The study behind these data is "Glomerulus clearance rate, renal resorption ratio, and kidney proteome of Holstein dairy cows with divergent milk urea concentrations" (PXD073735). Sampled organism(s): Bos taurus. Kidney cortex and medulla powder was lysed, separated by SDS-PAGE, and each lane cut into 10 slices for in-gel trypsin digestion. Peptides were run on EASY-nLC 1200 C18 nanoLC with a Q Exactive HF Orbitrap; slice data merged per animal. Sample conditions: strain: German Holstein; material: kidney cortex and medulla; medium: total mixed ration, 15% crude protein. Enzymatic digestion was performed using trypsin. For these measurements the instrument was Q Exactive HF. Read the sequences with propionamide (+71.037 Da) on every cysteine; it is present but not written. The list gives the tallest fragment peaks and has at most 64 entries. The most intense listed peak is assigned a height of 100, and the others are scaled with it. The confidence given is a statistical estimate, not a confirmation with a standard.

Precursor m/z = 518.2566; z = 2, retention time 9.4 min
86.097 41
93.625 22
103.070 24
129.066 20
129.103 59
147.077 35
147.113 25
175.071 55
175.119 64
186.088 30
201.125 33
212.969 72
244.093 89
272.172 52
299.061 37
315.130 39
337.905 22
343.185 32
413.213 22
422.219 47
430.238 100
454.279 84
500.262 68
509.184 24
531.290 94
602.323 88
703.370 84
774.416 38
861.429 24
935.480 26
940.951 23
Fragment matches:
175.12: y1
430.24: y4
531.29: y5
602.32: y6
703.37: y7
774.42: y8
861.43: y9
175.07: b2
413.21: y4-NH3
343.19: y7-H2O++
422.22: y9-H2O++
244.09: b3-H2O
315.13: b4-H2O
147.08: a2
Proposed peptides: {"SSSATATPSAR": "firm"}
Calculated mass: 1034.4993 Da
Precursor error: -0.6 ppm
Share of listed intensity explained: 55%
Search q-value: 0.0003
Organism: Bos taurus
Neutral mass: 1034.499 Da
Order not shown by the fragments: P8-A10